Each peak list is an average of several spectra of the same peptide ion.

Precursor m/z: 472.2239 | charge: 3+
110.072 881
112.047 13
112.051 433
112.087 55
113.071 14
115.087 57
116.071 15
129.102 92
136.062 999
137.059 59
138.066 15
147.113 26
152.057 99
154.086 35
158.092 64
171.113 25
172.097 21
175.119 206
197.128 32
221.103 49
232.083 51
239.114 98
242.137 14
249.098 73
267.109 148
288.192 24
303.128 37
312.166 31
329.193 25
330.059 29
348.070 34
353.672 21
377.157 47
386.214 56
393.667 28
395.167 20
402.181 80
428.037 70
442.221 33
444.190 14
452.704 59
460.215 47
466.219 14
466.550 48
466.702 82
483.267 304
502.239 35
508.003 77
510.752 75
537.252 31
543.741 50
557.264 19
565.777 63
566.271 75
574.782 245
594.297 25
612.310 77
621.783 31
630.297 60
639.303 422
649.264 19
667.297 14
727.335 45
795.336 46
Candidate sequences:
* HEQHRDEPGPGR 0.99
Formula: C57H87N23O20 | Monoisotopic mass: 1413.6498 Da | Intensity explained: 58% | Bonds covered: 10 of 11 | Species: Escherichia coli | Order not fixed by the main ion series: P10-G11
Labelled peaks: 110.072 imm. H | 112.087 imm. R-NH3 | 158.092 y1-NH3 | 175.119 y1 | 239.114 a2 | 242.137 y5^2 | 249.098 b2-H2O | 267.109 b2 | 312.166 y3-NH3 | 329.193 y3 | 377.157 b3-H2O | 386.214 y4 | 393.667 b6-NH3^2 | 395.167 b3 | 402.181 b6^2 | 442.221 y8^2 | 466.219 parent-H2O^3 | 466.550 parent-NH3^3 | 466.702 b7^2 | 483.267 y5 | 502.239 y9-NH3^2 | 510.752 y9^2 | 537.252 int QHRD | 543.741 b9^2 | 565.777 y10-H2O^2 | 566.271 y10-NH3^2 | 574.782 y10^2 | 594.297 y6-H2O | 612.310 y6 | 630.297 y11-H2O^2 | 639.303 y11^2 | 727.335 y7

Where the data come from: Sample from Escherichia coli. Fragmentation type: HCD.